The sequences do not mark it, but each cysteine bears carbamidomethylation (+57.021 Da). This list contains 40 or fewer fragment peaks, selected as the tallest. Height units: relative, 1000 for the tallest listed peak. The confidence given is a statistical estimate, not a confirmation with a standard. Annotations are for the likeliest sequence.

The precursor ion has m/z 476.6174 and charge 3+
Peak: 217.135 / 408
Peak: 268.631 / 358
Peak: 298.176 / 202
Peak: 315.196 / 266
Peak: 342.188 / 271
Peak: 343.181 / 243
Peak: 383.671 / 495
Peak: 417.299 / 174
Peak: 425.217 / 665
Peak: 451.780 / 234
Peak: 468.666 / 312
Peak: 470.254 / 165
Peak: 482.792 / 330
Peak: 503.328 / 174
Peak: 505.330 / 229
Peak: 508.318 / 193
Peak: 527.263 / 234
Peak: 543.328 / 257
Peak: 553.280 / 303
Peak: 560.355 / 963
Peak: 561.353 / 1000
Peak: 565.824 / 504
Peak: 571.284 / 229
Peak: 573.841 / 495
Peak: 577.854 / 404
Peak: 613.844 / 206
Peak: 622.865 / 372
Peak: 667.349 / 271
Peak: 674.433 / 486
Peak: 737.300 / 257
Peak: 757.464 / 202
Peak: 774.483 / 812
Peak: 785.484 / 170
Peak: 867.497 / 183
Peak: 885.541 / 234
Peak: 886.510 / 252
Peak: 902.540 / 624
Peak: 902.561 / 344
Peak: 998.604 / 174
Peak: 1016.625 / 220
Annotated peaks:
int LPM 342.188
y(8)^2 451.780
y(4) 503.328
y(9)^2 508.318
y(5)-NH3 543.328
y(5) 560.355
y(10)^2 573.841
y(11)-NH3^2 613.844
y(7)-NH3 757.464
y(7) 774.483
y(8) 902.540
y(9)-NH3 998.604
Call: ALPMIQTIGSLKR - near certain, 99%
Mods: none | Molecular formula: C63H114N18O17S | Precursor error: -1.8 ppm | Bond coverage: 6 of 12 | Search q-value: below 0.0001 | Precursor neutral mass: 1426.830 Da | Stretches of unproven order: A1-P3, T7-I8, S10-R13

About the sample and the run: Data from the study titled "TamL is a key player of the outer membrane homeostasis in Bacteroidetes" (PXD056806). Taxon: Flavobacterium johnsoniae. Conditions of this sample: medium: CYE medium. The sample was digested using trypsin. These spectra were measured on timsTOF Pro.